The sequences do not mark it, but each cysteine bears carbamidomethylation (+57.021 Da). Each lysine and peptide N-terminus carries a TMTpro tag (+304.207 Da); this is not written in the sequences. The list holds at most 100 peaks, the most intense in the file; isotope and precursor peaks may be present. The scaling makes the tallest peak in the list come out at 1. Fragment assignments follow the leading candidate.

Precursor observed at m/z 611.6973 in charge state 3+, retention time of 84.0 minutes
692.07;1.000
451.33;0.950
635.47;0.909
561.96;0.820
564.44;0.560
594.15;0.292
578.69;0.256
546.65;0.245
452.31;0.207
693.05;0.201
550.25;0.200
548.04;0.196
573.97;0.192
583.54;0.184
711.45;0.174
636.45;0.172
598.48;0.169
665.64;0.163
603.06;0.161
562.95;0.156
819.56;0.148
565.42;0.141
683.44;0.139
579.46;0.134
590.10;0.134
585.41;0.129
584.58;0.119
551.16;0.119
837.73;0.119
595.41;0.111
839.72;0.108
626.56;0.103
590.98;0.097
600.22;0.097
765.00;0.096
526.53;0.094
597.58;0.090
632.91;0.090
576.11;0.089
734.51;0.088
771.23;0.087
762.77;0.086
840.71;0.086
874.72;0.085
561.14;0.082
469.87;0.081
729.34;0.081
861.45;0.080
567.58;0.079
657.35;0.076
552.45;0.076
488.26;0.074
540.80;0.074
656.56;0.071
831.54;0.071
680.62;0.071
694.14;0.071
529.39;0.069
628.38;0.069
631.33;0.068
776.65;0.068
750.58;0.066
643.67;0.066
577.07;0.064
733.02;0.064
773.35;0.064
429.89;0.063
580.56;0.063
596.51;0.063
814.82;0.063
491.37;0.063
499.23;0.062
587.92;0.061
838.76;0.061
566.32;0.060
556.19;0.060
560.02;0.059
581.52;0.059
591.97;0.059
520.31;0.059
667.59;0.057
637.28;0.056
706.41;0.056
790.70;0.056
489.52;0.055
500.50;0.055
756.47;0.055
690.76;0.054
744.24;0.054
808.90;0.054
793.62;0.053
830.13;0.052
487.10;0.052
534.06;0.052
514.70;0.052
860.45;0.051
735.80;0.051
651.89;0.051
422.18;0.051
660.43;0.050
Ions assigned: 451.33 [y1+ +K] | 564.44 [y2+ +L] | 711.45 [y3+ +F] | 861.45 [b5+] | 561.96 [b7++ +NF] | 635.47 [b8++ +F] | 692.07 [b9++ +L] | 452.31 [y1+ iso1] | 565.42 [y2+ iso1]
Possible sequences: {"QLDTVNFFLK": "99%"}
Modifications: only the fixed ones; Molecular formula: C74[13C]14H139N15[15N]4O22; Calculated mass: 1832.0693 Da; Error: +0.4 ppm; Share of listed intensity explained: 36%; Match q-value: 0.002; Source protein: Spatacsin (SPG11, Q96JI7); Neutral mass: 1832.070 Da; Stretches of unproven order: Q1-V5, N6-F7

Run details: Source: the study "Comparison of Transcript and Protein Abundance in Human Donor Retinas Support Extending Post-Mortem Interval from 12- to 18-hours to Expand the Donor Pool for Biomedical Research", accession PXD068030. The sample comes from Homo sapiens. The study tested whether extending the post-mortem interval from 12 to 18 hours changes transcript and protein abundance in human donor retinas. Paired eyes from 7 donors were used: the right eye retina was preserved at 12 hours and the left eye at 18 hours. Proteins were measured by TMTpro 16-plex quantitative proteomics, with all samples in one multiplex split into high-pH fractions. Sample details: material: retina (macular punch inferior to fovea); mixed in multiplex: post-mortem interval 12 h and 18 h, 7 donors; fraction: high pH fraction 33% acetonitrile. The proteins had been digested by trypsin. Acquisition details: instrument Orbitrap Eclipse, fragmentation CID. Fragment tolerance: 0.5 m/z.